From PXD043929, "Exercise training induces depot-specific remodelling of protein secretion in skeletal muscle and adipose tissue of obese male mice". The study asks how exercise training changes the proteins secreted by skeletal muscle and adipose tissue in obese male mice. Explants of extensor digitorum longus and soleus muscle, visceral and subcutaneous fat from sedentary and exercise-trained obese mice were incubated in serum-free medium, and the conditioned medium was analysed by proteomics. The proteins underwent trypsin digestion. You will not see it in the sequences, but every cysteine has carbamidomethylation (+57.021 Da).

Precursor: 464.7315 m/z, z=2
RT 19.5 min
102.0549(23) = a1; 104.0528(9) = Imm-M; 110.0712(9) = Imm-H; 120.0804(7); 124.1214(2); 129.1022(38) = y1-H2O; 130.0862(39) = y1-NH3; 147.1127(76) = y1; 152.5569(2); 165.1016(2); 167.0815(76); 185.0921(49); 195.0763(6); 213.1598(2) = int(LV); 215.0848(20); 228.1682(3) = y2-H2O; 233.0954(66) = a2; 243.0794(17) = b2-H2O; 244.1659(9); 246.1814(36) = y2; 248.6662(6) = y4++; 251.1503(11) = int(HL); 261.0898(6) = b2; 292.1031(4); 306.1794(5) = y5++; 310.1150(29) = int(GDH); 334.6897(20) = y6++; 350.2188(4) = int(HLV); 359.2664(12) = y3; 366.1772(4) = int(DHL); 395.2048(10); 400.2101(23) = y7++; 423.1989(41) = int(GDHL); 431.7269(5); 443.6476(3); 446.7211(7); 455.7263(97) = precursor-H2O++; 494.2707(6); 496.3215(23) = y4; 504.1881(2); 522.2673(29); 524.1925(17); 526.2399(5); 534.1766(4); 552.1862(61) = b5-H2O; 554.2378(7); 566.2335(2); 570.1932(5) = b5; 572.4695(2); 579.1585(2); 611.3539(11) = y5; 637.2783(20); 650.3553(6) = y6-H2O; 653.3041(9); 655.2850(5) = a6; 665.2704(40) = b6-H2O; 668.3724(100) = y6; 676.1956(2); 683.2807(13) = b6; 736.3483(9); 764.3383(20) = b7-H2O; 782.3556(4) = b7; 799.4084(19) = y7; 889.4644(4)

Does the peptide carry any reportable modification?
No, none.

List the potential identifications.
EMGDHLVK
P(correct): 99%